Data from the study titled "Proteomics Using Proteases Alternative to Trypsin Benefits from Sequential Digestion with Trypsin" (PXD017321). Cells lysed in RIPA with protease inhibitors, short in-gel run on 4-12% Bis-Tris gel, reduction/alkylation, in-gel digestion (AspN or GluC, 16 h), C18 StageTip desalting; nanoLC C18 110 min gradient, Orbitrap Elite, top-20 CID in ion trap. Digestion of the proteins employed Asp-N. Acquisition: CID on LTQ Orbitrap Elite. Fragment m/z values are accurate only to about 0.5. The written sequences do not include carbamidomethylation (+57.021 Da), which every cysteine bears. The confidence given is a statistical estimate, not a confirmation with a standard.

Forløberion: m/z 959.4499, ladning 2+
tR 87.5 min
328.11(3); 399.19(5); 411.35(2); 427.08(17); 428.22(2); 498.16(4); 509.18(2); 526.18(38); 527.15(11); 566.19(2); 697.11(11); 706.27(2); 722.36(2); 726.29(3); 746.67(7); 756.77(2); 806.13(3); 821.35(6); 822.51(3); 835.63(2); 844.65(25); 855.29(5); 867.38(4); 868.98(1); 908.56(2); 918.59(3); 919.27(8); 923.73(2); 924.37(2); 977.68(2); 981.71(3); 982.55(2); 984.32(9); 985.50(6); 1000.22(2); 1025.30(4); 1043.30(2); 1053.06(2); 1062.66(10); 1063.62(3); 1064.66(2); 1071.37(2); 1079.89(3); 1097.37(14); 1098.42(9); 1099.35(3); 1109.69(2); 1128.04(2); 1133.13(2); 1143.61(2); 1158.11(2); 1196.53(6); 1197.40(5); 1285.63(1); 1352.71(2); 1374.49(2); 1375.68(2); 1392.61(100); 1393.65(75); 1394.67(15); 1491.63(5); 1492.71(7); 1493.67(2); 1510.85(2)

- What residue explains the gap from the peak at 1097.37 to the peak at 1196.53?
  The two peaks differ by 99.16; this matches valine (V), residue mass 99.07.

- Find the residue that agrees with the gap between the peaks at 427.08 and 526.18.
  The gap comes to 99.10. The residue that fits is valine (V), residue mass 99.07.

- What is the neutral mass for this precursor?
  A neutral mass of 1916.885 Da follows from (m/z − 1.00728) × 2.

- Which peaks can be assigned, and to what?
  509.18 [y4], 566.19 [y5 +G], 726.29 [y6 +C], 855.29 [y7 +E], 984.32 [y8 +E], 1097.37 [y9 +I], 1196.53 [y10 +V], 1392.61 [y12 +PV], 697.11 [y12^2], 1491.63 [y13 +V], 844.65 [y15^2 +PV], 328.11 [b3 +DDP], 427.08 [b4 +V], 526.18 [b5 +V], 821.35 [b8 +PVV], 1374.49 [y12-18], 1492.71 [b14-18], 399.19 [a4], 498.16 [a5], 428.22 [b4 M+1], 527.15 [b5 M+1], 822.51 [b8 M+1], 985.50 [y8 M+1], 1098.42 [y9 M+1], 1197.40 [y10 M+1], 1375.68 [y12-18 M+1], 1393.65 [y12 M+1], 1493.67 [b14-18 M+1]

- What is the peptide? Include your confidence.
  #1 DDPVVPVVIEECGTCTK, very strong